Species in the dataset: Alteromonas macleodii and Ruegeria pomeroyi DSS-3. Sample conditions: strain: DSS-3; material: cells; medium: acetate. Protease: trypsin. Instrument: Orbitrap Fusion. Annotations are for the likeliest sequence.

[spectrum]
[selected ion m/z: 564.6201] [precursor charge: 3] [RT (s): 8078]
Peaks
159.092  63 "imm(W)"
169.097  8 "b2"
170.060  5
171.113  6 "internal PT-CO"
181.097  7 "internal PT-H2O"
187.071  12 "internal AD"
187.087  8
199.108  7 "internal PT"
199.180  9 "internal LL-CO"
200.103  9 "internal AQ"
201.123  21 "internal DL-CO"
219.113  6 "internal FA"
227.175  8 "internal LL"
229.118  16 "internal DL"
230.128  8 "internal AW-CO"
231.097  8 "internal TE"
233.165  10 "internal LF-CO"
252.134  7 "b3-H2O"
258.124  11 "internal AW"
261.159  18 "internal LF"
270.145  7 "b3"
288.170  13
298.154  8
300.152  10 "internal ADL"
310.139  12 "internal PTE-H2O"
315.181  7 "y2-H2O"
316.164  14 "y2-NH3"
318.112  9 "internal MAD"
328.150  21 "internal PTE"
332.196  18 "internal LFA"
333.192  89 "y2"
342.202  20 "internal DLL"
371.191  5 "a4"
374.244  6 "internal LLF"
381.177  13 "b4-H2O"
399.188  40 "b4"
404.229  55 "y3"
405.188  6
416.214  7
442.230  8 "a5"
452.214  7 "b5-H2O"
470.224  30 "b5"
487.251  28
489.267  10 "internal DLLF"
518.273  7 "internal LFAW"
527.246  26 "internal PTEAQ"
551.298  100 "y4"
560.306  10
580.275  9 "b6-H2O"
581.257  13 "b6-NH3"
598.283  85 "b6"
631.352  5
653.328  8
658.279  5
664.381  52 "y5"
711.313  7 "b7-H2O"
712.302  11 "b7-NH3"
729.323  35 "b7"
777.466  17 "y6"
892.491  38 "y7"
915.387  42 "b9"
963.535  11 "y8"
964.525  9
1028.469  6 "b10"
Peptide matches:
  APTEAQMADLLFAWK (99%)
Formula: C78H118N18O22S; Calculated monoisotopic mass: 1690.8389 Da; Explained intensity: 90%; Bonds covered: 12 of 14; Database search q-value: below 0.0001; From protein: Bifunctional purine biosynthesis protein PurH (purH, Q5LN38); Location: 401-415; Precursor neutral mass: 1690.838 Da